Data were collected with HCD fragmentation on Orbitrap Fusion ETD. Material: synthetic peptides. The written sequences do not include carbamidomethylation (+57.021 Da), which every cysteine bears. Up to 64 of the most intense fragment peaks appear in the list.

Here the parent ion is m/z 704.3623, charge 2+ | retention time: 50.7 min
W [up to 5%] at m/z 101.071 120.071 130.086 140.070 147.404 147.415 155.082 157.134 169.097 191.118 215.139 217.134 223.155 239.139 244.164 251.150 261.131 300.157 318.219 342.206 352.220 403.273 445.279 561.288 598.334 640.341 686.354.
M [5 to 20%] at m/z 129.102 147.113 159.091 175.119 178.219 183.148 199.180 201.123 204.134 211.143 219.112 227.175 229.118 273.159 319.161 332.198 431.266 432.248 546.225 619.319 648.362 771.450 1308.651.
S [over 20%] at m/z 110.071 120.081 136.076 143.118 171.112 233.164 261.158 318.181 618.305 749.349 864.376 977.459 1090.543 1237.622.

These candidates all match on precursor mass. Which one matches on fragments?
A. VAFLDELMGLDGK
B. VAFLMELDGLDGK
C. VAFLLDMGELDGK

Best fit: C
Matched b and y ions: 12 for A, 12 for B and 15 for C.

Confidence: 99%
Matched peaks:
| m/z | ion |
|---|---|
| 147.113 | y1 |
| 204.134 | y2 |
| 319.161 | y3 |
| 432.248 | y4 |
| 561.288 | y5 |
| 618.305 | y6 |
| 749.349 | y7 |
| 864.376 | y8 |
| 977.459 | y9 |
| 1090.543 | y10 |
| 1237.622 | y11 |
| 1308.651 | y12 |
| 171.112 | b2 |
| 318.181 | b3 |
| 431.266 | b4 |
| 129.102 | y1-H2O |
| 130.086 | y1-NH3 |
| 143.118 | a2 |
| 403.273 | a4 |
| 191.118 | AF-CO internal |
| 199.180 | LL-CO internal |
| 201.123 | LD-CO internal |
| 219.112 | AF internal |
| 227.175 | LL internal |
| 229.118 | LD internal |
| 233.164 | FL-CO internal |
| 261.158 | FL internal |
| 300.157 | GEL internal |
| 332.198 | AFL internal |
| 342.206 | LLD internal |
| 445.279 | AFLL internal |
| 120.081 | imm. F |
| 619.319 | y6 isotope |